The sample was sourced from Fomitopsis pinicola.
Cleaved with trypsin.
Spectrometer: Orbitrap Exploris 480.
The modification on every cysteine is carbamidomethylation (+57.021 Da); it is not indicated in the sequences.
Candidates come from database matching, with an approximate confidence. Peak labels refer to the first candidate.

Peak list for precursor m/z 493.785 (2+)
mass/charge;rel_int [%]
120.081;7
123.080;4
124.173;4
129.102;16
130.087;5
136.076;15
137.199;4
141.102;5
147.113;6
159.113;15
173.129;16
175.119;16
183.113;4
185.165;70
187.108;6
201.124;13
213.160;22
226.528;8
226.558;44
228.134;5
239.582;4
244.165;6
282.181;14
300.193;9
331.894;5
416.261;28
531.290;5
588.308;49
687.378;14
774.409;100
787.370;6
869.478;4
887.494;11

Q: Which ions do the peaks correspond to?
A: 175.119 is y(1); 416.261 is y(4); 531.290 is y(5); 588.308 is y(6); 687.378 is y(7); 774.409 is y(8); 887.494 is y(9); 213.160 is b(2); 300.193 is b(3); 869.478 is y(9)-H2O; 282.181 is b(3)-H2O; 185.165 is a(2); 159.113 is SV-CO internal; 173.129 is LS-CO internal; 183.113 is LS-H2O internal; 187.108 is SV internal; 201.124 is LS internal

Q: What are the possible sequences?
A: VLSVGDGIAR (near certain)